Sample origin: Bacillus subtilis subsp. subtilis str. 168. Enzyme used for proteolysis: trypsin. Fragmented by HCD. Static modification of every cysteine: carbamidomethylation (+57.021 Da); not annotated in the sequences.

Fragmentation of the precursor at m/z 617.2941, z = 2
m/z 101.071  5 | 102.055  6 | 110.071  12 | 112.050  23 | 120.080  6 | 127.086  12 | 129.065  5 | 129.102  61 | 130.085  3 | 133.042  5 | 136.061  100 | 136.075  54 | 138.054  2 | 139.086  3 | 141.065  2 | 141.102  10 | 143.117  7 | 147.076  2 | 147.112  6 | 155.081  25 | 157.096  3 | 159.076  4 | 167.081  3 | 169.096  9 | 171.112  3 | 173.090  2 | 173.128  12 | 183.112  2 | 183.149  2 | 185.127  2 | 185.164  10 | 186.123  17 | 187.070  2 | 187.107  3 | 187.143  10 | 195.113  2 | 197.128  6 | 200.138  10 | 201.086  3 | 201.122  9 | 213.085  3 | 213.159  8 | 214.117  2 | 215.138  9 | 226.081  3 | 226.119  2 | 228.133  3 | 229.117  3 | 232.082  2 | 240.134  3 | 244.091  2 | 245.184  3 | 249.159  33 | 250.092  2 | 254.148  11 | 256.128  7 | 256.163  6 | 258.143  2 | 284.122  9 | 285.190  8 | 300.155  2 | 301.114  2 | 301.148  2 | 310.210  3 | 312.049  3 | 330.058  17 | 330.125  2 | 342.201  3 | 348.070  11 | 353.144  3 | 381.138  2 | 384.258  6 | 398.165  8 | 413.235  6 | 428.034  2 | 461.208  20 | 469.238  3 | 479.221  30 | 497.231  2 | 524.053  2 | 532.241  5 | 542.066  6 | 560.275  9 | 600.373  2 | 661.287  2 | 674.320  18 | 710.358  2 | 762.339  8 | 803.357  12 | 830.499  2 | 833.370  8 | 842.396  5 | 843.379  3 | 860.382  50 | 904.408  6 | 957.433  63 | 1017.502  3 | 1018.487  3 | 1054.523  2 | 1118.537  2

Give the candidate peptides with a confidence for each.
IYPGENVGRGGD (prob. 0.99)

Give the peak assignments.
461.208	y5
803.357	y8
860.382	y9
957.433	y10
479.221	y10++
560.275	b5
674.320	b6
249.159	a2
284.122	int. PGE
301.114	int. GEN
398.165	int. PGEN
497.231	int. PGENV
102.055	imm. E
136.075	imm. Y

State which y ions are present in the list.
y5, y8, y9 and y10.